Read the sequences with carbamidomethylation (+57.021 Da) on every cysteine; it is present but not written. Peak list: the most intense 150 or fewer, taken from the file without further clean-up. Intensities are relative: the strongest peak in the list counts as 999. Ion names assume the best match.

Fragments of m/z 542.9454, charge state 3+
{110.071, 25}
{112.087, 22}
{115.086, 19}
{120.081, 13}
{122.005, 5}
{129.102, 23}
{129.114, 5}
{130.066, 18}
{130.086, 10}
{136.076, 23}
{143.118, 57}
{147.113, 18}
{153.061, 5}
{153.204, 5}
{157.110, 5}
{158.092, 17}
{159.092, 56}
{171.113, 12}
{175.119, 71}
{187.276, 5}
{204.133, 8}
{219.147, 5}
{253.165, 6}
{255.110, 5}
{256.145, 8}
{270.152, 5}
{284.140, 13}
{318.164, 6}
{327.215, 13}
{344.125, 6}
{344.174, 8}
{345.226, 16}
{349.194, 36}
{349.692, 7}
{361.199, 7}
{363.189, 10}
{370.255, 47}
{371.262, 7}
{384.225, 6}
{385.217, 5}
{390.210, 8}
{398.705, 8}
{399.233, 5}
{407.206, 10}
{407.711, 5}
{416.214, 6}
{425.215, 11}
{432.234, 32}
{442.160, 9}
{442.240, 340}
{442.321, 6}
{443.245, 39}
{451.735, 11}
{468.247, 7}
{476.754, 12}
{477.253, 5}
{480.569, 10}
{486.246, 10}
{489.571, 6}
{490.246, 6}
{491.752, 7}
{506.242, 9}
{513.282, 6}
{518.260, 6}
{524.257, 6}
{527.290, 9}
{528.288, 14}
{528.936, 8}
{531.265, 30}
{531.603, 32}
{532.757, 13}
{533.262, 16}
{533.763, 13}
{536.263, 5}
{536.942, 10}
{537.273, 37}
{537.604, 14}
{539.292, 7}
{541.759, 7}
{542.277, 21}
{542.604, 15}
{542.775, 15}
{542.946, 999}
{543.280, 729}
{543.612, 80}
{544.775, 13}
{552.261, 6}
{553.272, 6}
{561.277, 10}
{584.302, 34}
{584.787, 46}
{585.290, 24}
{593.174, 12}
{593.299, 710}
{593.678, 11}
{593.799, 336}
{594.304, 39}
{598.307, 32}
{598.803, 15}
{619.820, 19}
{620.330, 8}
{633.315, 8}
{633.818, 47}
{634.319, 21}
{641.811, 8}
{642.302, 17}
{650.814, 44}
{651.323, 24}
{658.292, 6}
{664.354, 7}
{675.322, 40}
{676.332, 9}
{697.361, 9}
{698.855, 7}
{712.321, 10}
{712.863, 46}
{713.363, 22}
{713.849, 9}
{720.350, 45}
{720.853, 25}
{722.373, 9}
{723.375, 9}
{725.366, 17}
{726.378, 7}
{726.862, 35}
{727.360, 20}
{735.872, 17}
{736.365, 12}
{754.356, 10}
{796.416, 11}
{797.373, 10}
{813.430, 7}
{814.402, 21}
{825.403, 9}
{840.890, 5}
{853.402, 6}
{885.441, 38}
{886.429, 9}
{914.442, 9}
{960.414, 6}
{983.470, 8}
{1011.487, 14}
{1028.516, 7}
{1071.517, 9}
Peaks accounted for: p+++ = 542.946 | p+++ iso1 = 543.280 | y_9++ = 593.299 | b_4+ = 442.240 | y_9++ iso1 = 593.799 | p+++ iso2 = 543.612 | y_1+ = 175.119 | a_2+ = 143.118 | imm(W) = 159.092 | b_11++ = 633.818 | y_9-NH3++ = 584.787 | y_11-NH3++ = 720.350 | y_10++ = 650.814 | y_5+ = 675.322 | y_9++ iso2 = 594.304 | b_4+ iso1 = 443.245 | y_7-NH3+ = 885.441 | p-NH3+++ = 537.273 | b_12++ = 726.862 | y_9-H2O++ = 584.302 | b_10++ = 598.307 | y_3+ = 432.234 | y_11-NH3++ iso1 = 720.853 | y_9-NH3++ iso1 = 585.290 | imm(R-NH3) = 112.087 | y_6-NH3+ = 814.402 | b_11++ iso1 = 634.319 | b_12++ iso1 = 727.360 | b_6+ = 725.366 | y_10-NH3++ = 642.302 | y_1-NH3+ = 158.092 | b_10++ iso1 = 598.803 | p-NH3+++ iso1 = 537.604 | b_3+ = 327.215 | y_8++ = 544.775 | internal PW = 284.140 | b_8++ = 476.754 | b_2+ = 171.113 | y_7++ = 451.735 | b_4-NH3+ = 425.215 | b_7+ = 796.416 | y_6-H2O++ = 407.206 | y_4+ = 561.277 | b_6++ = 363.189 | y_11+++ = 486.246 | p-H2O+++ = 536.942 | y_8-NH3+ = 1071.517 | b_7++ = 398.705 | internal PW-CO = 256.145 | y_2-NH3+ = 344.174 | y_10-H2O++ = 641.811 | b_8-NH3++ = 468.247 | y_2+ = 361.199 | b_5+ = 539.292 | y_6++ = 416.214 | y_5-NH3+ = 658.292 | y_1-H2O+ = 157.110 | y_8-NH3++ = 536.263 | b_5++ = 270.152 | y_6-H2O++ iso1 = 407.711 | imm(R) = 129.114 | b_8++ iso1 = 477.253 | internal LRD = 385.217
Top candidate: GLRDPWARNEAWR - secure, 99%
Mods: none; Molecular formula: C72H107N25O19; Theoretical neutral mass: 1625.8175 Da; Precursor neutral mass: 1625.814 Da

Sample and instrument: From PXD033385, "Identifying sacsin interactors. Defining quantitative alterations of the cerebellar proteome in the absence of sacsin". The study's record names Homo sapiens and Mus musculus. The sample: strain: C57BL/6; material: cerebellum; genotype: wild type; extract: whole tissue lysate (8 M urea); method: Orbitrap Exploris 480. Protein cleavage by trypsin. Ion dissociation was performed by HCD.